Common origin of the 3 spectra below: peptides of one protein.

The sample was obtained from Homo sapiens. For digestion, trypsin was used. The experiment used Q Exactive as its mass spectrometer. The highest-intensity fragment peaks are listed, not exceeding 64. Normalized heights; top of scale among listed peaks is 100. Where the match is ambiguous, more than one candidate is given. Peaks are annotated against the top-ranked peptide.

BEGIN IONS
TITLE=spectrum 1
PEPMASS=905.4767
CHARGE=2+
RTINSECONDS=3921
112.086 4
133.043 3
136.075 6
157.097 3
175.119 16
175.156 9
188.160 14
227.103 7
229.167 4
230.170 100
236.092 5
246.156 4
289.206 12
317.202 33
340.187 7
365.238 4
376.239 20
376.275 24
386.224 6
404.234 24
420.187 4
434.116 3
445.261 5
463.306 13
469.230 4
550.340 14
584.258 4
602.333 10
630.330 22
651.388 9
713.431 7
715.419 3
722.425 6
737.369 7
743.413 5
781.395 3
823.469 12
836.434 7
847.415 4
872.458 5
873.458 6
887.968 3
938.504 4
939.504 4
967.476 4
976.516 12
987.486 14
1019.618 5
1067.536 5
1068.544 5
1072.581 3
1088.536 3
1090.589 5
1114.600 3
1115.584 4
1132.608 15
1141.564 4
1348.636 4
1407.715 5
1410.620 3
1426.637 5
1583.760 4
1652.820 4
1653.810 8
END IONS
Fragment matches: y1 = 376.275 | y2 = 463.306 | y3 = 550.340 | y4 = 651.388 | y5 = 722.425 | y6 = 823.469 | y7 = 938.504 | y8 = 1067.536 | b1 = 317.202 | b2 = 404.234 | b4 = 630.330 | b5 = 743.413 | b6 = 872.458 | b7 = 987.486 | b8 = 1088.536 | b2-H2O = 386.224 | b9-H2O = 1141.564 | a1 = 289.206 | a2 = 376.239 | a4 = 602.333 | a5 = 715.419 | internal-PE = 227.103 | internal-PEL = 340.187 | internal-PELE = 469.230 | internal-PELED = 584.258 | whole tag = 230.170 | y8 isotope = 1068.544
Candidates, best first:
1. [TMT6plex]-SSPELEDTATSSK[TMT6plex] (prob. 99%)

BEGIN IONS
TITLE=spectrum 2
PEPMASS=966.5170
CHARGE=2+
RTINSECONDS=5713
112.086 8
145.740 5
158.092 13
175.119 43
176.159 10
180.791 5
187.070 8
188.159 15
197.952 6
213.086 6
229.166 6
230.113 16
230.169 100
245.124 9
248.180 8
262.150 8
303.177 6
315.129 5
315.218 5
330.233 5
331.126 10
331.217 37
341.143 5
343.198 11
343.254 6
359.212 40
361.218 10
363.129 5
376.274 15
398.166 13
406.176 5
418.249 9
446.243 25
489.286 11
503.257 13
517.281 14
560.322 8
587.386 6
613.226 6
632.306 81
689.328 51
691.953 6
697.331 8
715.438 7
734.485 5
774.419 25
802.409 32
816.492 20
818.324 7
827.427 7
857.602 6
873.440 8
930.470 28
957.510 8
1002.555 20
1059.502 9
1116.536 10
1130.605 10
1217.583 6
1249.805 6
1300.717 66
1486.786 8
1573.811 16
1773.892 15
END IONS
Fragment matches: y1 = 175.119 | y2 = 262.150 | y3 = 361.218 | y5 = 587.386 | y6 = 715.438 | y7 = 816.492 | y9 = 1002.555 | y10 = 1130.605 | y12 = 1300.717 | y14 = 1486.786 | y15 = 1573.811 | b1 = 359.212 | b2 = 446.243 | b3 = 517.281 | b4 = 632.306 | b5 = 689.328 | b6 = 802.409 | b7 = 930.470 | b9 = 1116.536 | b10 = 1217.583 | y1-NH3 = 158.092 | y2-NH3 = 245.124 | a1 = 331.217 | a2 = 418.249 | a3 = 489.286 | a6 = 774.419 | p-H2O^2 = 957.510 | internal-AD = 187.070 | internal-TQ = 230.113 | internal-QGE = 315.129 | internal-SADG = 331.126 | internal-TQL = 343.198 | Imm-R-NH3 = 112.086 | whole tag = 230.169
Candidates, best first:
1. [TMT6plex]-ESADGLQGETQLLVSR (prob. 99%)

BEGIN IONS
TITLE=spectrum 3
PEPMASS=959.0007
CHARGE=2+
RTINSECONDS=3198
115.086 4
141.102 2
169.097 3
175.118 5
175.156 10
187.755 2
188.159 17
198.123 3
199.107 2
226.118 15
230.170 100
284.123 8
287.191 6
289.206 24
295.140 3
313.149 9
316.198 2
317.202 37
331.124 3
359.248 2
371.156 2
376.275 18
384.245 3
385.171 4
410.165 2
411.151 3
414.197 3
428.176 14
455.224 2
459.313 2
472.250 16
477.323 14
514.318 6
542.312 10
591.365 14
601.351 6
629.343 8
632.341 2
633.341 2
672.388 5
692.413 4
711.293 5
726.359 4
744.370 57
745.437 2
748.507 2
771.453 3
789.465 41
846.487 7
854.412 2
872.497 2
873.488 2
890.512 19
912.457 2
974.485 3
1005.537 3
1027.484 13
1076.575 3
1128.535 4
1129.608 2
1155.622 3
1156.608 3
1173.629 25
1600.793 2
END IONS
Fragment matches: y1 = 376.275 | y2 = 477.323 | y3 = 591.365 | y4 = 692.413 | y5 = 789.465 | y6 = 890.512 | y7 = 1005.537 | y8 = 1076.575 | y9 = 1173.629 | y13 = 1600.793 | b1 = 317.202 | b3 = 542.312 | b4 = 629.343 | b5 = 744.370 | b7 = 912.457 | b8 = 1027.484 | b9 = 1128.535 | y1-NH3 = 359.248 | y2-H2O = 459.313 | y5-H2O = 771.453 | y6-H2O = 872.497 | y6-NH3 = 873.488 | y9-H2O = 1155.622 | y9-NH3 = 1156.608 | b5-H2O = 726.359 | a1 = 289.206 | a3 = 514.318 | a4 = 601.351 | internal-PA-CO = 141.102 | internal-PA = 169.097 | internal-PQ-CO = 198.123 | internal-TP = 199.107 | internal-PQ = 226.118 | internal-DPA = 284.123 | internal-PQS-H2O = 295.140 | internal-PQS = 313.149 | internal-QSD = 331.124 | internal-SDPA = 371.156 | internal-PADT = 385.171 | internal-TPTN = 414.197 | internal-PQSD = 428.176 | whole tag = 230.170
Candidates, best first:
1. [TMT6plex]-SPQSDPADTPTNTK[TMT6plex] (prob. 99%)

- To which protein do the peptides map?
  Proliferation marker protein Ki-67 (MKI67, P46013).